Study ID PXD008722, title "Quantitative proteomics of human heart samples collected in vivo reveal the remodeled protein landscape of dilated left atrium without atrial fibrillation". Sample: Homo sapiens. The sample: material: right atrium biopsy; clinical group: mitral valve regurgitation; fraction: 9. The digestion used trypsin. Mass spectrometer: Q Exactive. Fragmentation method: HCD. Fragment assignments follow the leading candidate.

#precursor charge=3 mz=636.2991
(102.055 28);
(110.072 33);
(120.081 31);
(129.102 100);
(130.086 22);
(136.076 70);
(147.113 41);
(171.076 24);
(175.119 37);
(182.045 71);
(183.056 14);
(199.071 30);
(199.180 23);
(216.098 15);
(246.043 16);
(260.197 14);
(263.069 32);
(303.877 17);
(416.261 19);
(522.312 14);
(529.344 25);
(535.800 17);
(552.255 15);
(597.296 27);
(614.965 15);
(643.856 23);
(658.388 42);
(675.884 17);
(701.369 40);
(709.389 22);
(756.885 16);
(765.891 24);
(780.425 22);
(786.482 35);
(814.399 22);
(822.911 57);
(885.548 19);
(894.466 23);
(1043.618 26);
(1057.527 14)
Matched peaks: 175.119 is y1+ +R; 416.261 is y3+ +LQ; 529.344 is y4+ +L; 658.388 is y5+ +E; 786.482 is y6+ +K; 885.548 is y7+ +V; 1043.618 is y9+ +GT; 522.312 is y9++; 643.856 is y11++ +NE; 701.369 is y12++ +D; 765.891 is y13++ +E; 822.911 is y14++ +N; 263.069 is b2+ +DM[Oxidation]; 756.885 is y13-H2O++; 814.399 is y14-NH3++; 199.071 is b2-CH4SO+; 614.965 is precursor-CH4SO+++; 102.055 is immonium E
Match: DM[Oxidation]NEDNEGTVKELLQR, probability 99%
Modifications: oxidation on M2 | Formula: C76H127N23O32S | Calculated mass: 1905.8738 Da | Mass error: +0.9 ppm | Explained intensity: 44% | Protein match: Dystrophin (DMD, P11532) | Residues: 1815-1830 | Residues the ladder does not order: D1-M2, N6-E7, G8-T9, L14-Q15